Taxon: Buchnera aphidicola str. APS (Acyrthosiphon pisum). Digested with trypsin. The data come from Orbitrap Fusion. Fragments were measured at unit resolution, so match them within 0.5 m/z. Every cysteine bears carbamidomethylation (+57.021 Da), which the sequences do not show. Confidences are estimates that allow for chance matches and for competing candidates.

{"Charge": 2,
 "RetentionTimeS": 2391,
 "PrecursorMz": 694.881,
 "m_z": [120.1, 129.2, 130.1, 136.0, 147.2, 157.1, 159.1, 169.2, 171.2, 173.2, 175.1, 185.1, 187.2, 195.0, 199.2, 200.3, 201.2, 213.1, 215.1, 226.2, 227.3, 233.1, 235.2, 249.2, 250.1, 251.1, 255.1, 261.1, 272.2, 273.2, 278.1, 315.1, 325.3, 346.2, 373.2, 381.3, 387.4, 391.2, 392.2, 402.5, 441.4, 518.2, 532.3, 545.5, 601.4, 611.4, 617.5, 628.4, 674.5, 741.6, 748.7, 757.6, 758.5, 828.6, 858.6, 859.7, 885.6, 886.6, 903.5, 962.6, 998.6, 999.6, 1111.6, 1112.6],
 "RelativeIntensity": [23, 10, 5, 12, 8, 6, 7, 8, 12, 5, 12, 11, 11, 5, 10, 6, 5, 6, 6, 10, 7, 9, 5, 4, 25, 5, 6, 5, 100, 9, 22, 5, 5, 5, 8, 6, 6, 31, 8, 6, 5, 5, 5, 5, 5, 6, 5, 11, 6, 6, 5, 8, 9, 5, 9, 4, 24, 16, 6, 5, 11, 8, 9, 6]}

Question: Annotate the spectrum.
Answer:
- Y immonium, 136.0
- y1-H2O, 157.1
- y1, 175.1
- a2, 250.1
- y2-NH3, 255.1
- b2-NH3, 261.1
- y2, 272.2
- b2, 278.1
- b3-H2O, 373.2
- y3, 387.4
- b3, 391.2
- b3 isotope, 392.2
- y6, 628.4
- y7, 741.6
- y8, 828.6
- y9, 885.6
- y9 isotope, 886.6
- y10, 998.6
- y10 isotope, 999.6
- y11, 1111.6
- y11 isotope, 1112.6

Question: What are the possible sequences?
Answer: NYLIGSIGAIDPR - very strong, 99%

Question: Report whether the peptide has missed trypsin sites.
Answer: It has none.

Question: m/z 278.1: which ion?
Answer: Ion b2 is the peak at m/z 278.1: the first 2 residues (NY), charge 1+.